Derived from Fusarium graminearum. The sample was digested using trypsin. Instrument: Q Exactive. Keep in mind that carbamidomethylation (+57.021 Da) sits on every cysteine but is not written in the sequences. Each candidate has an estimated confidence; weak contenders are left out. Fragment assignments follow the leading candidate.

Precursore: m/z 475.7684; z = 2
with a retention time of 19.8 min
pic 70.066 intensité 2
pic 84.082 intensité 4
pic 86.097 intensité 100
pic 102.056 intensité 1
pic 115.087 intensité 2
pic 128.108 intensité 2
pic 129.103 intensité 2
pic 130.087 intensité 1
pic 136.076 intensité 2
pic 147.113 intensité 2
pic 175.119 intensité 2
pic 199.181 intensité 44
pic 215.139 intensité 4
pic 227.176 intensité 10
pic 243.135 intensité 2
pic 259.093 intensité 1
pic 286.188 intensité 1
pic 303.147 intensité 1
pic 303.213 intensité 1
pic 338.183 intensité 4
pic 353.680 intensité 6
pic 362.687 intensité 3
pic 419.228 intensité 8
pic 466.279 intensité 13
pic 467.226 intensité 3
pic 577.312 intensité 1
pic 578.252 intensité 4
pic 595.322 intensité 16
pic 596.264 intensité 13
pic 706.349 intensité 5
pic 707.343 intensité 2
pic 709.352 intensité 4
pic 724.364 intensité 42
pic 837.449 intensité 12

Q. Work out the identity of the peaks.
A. {"147.113": "y1 +K", "303.213": "y2 +R", "466.279": "y3 +Y", "595.322": "y4 +E", "724.364": "y5 +E", "362.687": "y5^2+", "837.449": "y6 +L", "419.228": "y6^2+", "227.176": "b2 +LL", "129.103": "y1-H2O", "130.087": "y1-NH3", "286.188": "y2-NH3", "577.312": "y4-H2O", "706.349": "y5-H2O", "707.343": "y5-NH3", "353.680": "y5-H2O^2+", "199.181": "a2", "215.139": "int. LE-CO", "243.135": "int. LE", "259.093": "int. EE", "84.082": "K-NH3 immonium", "86.097": "L/I immonium", "102.056": "E immonium", "136.076": "Y immonium"}

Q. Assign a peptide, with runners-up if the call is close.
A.
  LLEEYRK - near certain

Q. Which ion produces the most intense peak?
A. m/z: 86.097 | Ion: L/I immonium | Description: the immonium ion of leucine or isoleucine

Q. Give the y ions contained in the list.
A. y1, y2, y3, y4, y5 and y6.